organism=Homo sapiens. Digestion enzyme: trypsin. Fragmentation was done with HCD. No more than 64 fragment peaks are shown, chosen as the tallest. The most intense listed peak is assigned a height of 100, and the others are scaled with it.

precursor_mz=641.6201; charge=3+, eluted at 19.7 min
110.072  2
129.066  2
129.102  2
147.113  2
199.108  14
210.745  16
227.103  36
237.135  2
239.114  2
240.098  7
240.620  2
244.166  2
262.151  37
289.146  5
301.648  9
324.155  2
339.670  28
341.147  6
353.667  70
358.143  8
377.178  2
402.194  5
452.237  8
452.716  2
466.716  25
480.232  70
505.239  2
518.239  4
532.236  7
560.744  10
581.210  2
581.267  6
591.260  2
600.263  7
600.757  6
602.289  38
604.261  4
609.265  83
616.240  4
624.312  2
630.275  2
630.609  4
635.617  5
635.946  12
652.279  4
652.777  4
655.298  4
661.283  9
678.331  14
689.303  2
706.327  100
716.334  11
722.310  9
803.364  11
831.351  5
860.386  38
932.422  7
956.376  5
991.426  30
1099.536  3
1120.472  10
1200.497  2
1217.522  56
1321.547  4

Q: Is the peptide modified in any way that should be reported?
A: Nope.

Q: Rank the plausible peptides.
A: {"REGHPEPEMGSNPQDSR": "high"}

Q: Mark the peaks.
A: 110.072 = H immonium, 199.108 = int(PE-CO), 227.103 = int(PE), 240.620 = b4++, 262.151 = y2, 289.146 = b5++, 301.648 = y5++, 324.155 = int(PEP), 341.147 = int(PQD), 353.667 = b6++, 358.143 = int(PEM), 377.178 = y3, 402.194 = b7++, 452.237 = a4, 466.716 = b8++, 480.232 = b4, 505.239 = y4, 532.236 = b9++, 560.744 = b10++, 600.263 = y11-H2O++, 600.757 = y11-NH3++, 602.289 = y5, 604.261 = b11++, 609.265 = y11++, 616.240 = int(PEMGSN), 635.617 = parent-H2O+++, 635.946 = parent-NH3+++, 652.279 = b12-H2O++, 652.777 = b12-H2O++ isotope, 661.283 = b12++, 678.331 = a6, 689.303 = b6-NH3, 706.327 = b6, 716.334 = y6, 722.310 = y13++, 831.351 = b15++, 860.386 = y8, 932.422 = b8, 991.426 = y9, 1200.497 = y11-NH3, 1217.522 = y11